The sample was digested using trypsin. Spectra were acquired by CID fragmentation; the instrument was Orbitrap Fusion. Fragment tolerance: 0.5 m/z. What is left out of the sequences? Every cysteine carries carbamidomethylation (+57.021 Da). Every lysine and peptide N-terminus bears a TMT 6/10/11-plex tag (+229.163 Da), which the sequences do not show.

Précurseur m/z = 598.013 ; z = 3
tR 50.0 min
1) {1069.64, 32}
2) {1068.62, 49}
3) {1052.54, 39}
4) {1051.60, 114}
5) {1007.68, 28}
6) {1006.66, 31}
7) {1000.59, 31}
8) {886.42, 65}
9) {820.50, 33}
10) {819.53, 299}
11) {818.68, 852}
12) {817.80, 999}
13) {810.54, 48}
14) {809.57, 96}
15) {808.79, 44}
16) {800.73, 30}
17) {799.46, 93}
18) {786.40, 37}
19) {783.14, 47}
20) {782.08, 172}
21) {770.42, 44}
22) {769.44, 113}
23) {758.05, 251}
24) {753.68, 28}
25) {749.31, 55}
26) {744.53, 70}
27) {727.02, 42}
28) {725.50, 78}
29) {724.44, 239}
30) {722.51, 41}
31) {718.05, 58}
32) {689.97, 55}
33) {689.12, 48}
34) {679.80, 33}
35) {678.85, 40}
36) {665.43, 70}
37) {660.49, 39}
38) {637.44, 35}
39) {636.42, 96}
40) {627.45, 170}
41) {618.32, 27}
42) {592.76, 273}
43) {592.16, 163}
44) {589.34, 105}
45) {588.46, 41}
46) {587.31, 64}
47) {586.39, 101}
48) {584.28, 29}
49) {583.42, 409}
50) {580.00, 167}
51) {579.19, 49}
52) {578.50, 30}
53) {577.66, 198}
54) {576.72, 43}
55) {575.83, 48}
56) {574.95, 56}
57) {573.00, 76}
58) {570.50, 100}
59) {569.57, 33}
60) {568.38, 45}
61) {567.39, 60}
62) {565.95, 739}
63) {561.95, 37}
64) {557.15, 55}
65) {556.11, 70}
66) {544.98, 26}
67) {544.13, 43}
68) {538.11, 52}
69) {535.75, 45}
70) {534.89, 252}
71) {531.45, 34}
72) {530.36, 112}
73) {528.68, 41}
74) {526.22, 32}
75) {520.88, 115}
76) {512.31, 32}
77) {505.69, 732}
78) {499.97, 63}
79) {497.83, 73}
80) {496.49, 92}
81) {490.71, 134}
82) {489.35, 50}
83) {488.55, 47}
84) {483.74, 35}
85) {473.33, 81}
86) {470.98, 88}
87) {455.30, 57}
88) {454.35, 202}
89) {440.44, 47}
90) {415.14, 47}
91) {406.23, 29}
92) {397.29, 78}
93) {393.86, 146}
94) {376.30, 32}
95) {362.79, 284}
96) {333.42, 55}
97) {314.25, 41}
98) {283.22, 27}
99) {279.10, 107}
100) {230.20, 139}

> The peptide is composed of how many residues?
The peptide has 14 residues.

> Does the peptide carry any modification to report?
None.

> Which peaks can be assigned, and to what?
[(376.30, "y1"), (473.33, "y2"), (530.36, "y3"), (627.45, "y4"), (724.44, "y5"), (362.79, "y5^2"), (1006.66, "y8"), (415.14, "b2"), (786.40, "b6"), (393.86, "b6^2"), (470.98, "b8^2"), (1068.62, "b9"), (534.89, "b9^2"), (583.42, "b10^2"), (769.44, "b6-17"), (592.16, "parent-18^3"), (531.45, "y3 13C"), (725.50, "y5 13C"), (770.42, "b6-17 13C"), (1069.64, "b9 13C")]

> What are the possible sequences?
* GQGTGRPGQPPGPK [0.99]

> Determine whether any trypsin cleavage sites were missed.
None were missed.

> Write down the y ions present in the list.
y1, y2, y3, y4, y5 and y8.